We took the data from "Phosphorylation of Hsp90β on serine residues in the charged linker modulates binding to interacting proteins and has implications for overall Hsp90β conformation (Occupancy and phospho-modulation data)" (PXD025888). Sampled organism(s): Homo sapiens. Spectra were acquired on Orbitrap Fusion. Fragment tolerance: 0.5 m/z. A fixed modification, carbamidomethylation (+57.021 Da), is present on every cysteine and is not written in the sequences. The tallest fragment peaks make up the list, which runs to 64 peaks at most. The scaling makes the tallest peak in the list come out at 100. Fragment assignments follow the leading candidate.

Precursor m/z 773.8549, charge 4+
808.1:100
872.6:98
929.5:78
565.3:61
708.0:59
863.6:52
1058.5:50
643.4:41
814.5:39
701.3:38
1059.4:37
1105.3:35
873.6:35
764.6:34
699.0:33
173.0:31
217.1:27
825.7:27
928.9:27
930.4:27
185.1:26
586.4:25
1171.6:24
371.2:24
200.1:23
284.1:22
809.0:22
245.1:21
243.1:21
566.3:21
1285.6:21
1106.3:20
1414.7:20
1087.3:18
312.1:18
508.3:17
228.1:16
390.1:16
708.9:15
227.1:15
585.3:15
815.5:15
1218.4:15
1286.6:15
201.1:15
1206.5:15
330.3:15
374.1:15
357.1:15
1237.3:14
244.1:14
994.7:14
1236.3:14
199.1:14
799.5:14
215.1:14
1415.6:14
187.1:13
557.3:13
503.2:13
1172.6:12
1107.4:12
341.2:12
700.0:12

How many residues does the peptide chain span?
27 residues.

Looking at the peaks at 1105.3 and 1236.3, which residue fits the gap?
With a residue mass of 131.0, methionine (M) matches the gap of 131.0.

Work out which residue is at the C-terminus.
Arginine (R).

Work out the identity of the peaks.
185.1 -> y1 | 371.2 -> y3 | 508.3 -> y4 | 565.3 -> y5 | 701.3 -> y6 | 814.5 -> y7 | 929.5 -> y8 | 1058.5 -> y9 | 1171.6 -> y10 | 586.4 -> y10²⁺ | 1285.6 -> y11 | 643.4 -> y11²⁺ | 1414.7 -> y12 | 708.0 -> y12²⁺ | 764.6 -> y13²⁺ | 808.1 -> y14²⁺ | 872.6 -> y15²⁺ | 928.9 -> y16²⁺ | 994.7 -> y17²⁺ | 173.0 -> b2 | 1105.3 -> b10 | 1236.3 -> b11 | 1087.3 -> b10-H2O | 1218.4 -> b11-H2O | 284.1 -> y2 or b3-H2O | 566.3 -> y5 iso1 | 815.5 -> y7 iso1 | 930.4 -> y8 iso1 | 1059.4 -> y9 iso1 | 1106.3 -> b10 iso1 | 1172.6 -> y10 iso1 | 1286.6 -> y11 iso1 | 1415.6 -> y12 iso1

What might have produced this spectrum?
ATEDGEEDEEMIESIENLEDLK[+8.0142]GHSVR[+10.0083] [0.99]

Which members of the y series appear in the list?
y1, y3, y4, y5, y6, y7, y8, y9, y10, y11, y12, y13, y14, y15, y16 and y17.

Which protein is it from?
DNA replication licensing factor MCM2 (MCM2, P49736), residues 157 to 183.

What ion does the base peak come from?
You are looking at y14²⁺ at m/z 808.1, which corresponds to the last 14 residues (SIENLEDLKGHSVR), charge 2+.